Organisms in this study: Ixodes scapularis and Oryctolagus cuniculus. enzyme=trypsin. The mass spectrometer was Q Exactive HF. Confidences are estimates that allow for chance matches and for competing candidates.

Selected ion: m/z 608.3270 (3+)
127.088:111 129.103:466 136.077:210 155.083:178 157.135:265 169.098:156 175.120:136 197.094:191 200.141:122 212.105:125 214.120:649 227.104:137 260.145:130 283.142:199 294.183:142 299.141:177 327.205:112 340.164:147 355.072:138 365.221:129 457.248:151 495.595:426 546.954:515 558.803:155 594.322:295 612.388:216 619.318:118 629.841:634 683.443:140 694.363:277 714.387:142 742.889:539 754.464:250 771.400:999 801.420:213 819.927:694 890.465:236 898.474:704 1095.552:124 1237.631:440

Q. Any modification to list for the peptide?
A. No, nothing to report.

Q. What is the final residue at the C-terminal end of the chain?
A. K, lysine.

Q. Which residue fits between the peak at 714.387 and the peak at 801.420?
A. The interval measures 87.033 and matches serine (S), residue mass 87.032.

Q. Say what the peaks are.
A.
| m/z | ion |
|---|---|
| 294.183 | y2 +FK |
| 457.248 | y3 +Y |
| 714.387 | y6 +GSI |
| 801.420 | y7 +S |
| 898.474 | y8 +P |
| 1237.631 | y11 +PNQ |
| 619.318 | y11++ |
| 214.120 | b2 +VN |
| 327.205 | b3 +I |
| 129.103 | y1-H2O |
| 197.094 | b2-NH3 |
| 340.164 | int(PNQ) |
| 136.077 | imm(Y) |

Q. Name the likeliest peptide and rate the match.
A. VNIMKPNQPSGSIYFK
Probability correct: 99%